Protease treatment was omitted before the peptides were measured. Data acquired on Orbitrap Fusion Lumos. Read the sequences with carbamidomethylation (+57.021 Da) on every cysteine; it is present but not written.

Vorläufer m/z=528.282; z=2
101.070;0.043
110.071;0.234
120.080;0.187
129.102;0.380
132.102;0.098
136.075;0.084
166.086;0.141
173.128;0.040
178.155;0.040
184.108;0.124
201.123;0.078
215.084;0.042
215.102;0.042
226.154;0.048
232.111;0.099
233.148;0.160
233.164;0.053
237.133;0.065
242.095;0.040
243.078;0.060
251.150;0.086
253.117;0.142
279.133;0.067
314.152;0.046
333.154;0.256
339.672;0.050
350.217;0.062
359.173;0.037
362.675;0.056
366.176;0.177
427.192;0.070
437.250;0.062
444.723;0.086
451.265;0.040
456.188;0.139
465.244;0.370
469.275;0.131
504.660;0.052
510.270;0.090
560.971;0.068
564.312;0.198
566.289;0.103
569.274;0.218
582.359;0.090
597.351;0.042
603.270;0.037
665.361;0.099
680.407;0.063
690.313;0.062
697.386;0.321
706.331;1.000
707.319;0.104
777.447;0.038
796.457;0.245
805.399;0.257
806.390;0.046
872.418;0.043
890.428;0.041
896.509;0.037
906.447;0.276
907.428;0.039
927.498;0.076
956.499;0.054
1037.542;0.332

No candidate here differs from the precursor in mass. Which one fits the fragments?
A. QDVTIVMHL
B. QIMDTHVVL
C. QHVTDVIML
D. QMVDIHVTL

The answer is D, QMVDIHVTL.

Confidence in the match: near certain
Fragment annotation:
y1+ 132.102
y2+ 233.148
y4+ 469.275
y5+ 582.359
y6+ 697.386
y7+ 796.457
y8+ 927.498
b3+ 359.173
b6++ 362.675
y4-H2O+ 451.265
b2-H2O+ 242.095
b2-NH3+ 243.078
b4-H2O+ 456.188
b5-H2O+ 569.274
b6-H2O+ 706.331
b6-NH3+ 707.319
b7-H2O+ 805.399
b7-NH3+ 806.390
b8-H2O+ 906.447
b8-NH3+ 907.428
a1+ 101.070
a2+ 232.111
int VT-CO 173.128
int VT 201.123
int VD 215.102
int HV 237.133
int IH 251.150
int IHV 350.217
int DIH 366.176
int VDIH 465.244
immonium H 110.071